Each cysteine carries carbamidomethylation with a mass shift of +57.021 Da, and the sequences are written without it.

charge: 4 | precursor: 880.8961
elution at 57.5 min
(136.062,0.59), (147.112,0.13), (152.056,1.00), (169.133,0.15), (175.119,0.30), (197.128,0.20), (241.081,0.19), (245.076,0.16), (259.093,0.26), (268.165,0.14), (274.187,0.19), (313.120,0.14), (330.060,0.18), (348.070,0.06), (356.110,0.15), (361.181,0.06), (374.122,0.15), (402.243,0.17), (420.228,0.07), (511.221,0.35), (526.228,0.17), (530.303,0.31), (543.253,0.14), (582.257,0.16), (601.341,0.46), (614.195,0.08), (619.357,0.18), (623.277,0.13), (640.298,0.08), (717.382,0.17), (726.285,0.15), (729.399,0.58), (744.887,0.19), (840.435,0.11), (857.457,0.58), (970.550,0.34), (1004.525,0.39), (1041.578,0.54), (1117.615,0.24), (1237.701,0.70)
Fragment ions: y1 175.12, y2 274.19, y3 402.24, y4 530.30, y5 601.34, y6 729.40, y7 857.46, y8 970.55, y9 1041.58, y11 1237.70, y11^2+ 619.36, b6 543.25, y7-17 840.44, b6-17 526.23, b7-18 582.26, int. PV-28 169.13, int. PV 197.13, int. EE-18 241.08, int. ED 245.08, int. EE 259.09, int. PVA 268.17, int. EED-18 356.11, int. EED 374.12
Best candidate: GNNSAVGS[Phospho]NADLTIEEDEEEEPVALQQAQQVR (confidence 0.35); GNNS[Phospho]AVGSNADLTIEEDEEEEPVALQQAQQVR (confidence 0.30); GNNSAVGSNADLT[Phospho]IEEDEEEEPVALQQAQQVR (confidence 0.25)

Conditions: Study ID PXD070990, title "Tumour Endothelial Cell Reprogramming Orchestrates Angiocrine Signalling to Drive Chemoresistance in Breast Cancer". Taxonomy: Mus musculus. The study asks how doxorubicin-induced reprogramming of tumour endothelial cells alters angiocrine signalling and promotes chemoresistance in the MMTV-PyMT mouse breast cancer model. For phosphoproteomics, MMTV-PyMT tumour-derived cancer cells were primed with conditioned media from tumour endothelial cells treated with vehicle or doxorubicin, then treated with vehicle (PBS) or doxorubicin for 45 minutes or 2 days. Cells lysed in 8 M urea, reduced, alkylated, trypsin-bead digested, C18 desalted; phosphopeptides enriched with TiO2; label-free LC-MS/MS on Q Exactive, Mascot search, Pescal quantification. Recorded for this sample: strain: MMTV-PyMT tumour-derived cancer cells; material: cultured tumour epithelial cells; time: 2 days; extract: phosphopeptides (TiO2 enrichment). Digestion was done with trypsin. These spectra were measured on Q Exactive.